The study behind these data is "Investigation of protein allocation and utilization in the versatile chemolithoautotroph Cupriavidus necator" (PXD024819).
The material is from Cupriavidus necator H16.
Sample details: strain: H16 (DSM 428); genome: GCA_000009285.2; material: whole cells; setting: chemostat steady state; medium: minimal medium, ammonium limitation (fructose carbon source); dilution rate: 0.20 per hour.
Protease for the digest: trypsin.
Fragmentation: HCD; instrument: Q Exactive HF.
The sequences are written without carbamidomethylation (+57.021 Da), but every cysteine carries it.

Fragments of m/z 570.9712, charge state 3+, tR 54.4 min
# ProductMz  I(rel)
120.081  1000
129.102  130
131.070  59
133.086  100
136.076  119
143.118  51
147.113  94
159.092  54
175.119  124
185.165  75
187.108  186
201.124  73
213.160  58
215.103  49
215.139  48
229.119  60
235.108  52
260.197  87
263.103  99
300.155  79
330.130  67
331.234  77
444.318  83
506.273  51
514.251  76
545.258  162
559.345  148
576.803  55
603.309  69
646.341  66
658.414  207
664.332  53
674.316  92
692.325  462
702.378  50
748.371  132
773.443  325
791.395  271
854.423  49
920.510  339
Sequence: KADTEFVFDVDLALK
ID confidence: very high, 99%
Alternative assignments: none
Modifications: none
Calculated mass: 1709.8876 Da
Precursor mass error: +2.4 ppm
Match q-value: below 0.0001
Protein: Arginine--tRNA ligase (argS, Q0KFB0)
Location: 445-459
Species: Cupriavidus necator
Residues the ladder does not order: K1-E5
Peaks accounted for: 120.081 -> immonium F | 129.102 -> y1-H2O | 147.113 -> y1 | 187.108 -> internal DV-CO | 201.124 -> internal DL-CO | 215.103 -> internal DV | 229.119 -> internal DL | 235.108 -> internal FD-CO | 260.197 -> y2 | 263.103 -> internal FD | 300.155 -> internal DLA | 330.130 -> internal DVD | 331.234 -> y3 | 444.318 -> y4 | 545.258 -> b5 | 559.345 -> y5 | 658.414 -> y6 | 664.332 -> a6 | 674.316 -> b6-H2O | 692.325 -> b6 | 773.443 -> y7 | 791.395 -> b7 | 920.510 -> y8